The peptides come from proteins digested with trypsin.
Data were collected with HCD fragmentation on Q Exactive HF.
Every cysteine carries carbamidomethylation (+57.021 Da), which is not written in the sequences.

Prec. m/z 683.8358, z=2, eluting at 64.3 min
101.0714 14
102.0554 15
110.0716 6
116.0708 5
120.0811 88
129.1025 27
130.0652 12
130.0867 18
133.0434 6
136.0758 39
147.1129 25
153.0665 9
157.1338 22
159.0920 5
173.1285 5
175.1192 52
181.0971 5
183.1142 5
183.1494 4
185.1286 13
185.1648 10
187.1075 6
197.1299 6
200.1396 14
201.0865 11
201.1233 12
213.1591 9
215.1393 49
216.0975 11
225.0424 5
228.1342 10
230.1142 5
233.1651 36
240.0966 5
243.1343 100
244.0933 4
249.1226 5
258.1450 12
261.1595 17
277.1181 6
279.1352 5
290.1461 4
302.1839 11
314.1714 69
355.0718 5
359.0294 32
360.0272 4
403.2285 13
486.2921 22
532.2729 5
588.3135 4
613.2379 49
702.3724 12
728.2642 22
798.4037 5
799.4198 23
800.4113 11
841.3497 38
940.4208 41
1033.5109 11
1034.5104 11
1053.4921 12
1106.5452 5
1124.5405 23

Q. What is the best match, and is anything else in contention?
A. {"LEAIVLDYCDR": "99%"}

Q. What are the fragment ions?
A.
- 102.0554: immonium E
- 133.0434: immonium C(cam)
- 136.0758: immonium Y
- 157.1338: int. AI-CO
- 175.1192: y1
- 185.1286: int. AI
- 185.1648: int. IV-CO
- 201.0865: int. EA
- 213.1591: int. IV
- 215.1393: a2
- 243.1343: b2
- 290.1461: y2
- 314.1714: b3
- 613.2379: y4
- 728.2642: y5
- 841.3497: y6
- 940.4208: y7
- 1124.5405: y9

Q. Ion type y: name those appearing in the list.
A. y1, y2, y4, y5, y6, y7 and y9.

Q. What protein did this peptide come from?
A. Small ribosomal subunit protein uS4c (rps4, A0T0H2), residues 174 to 184.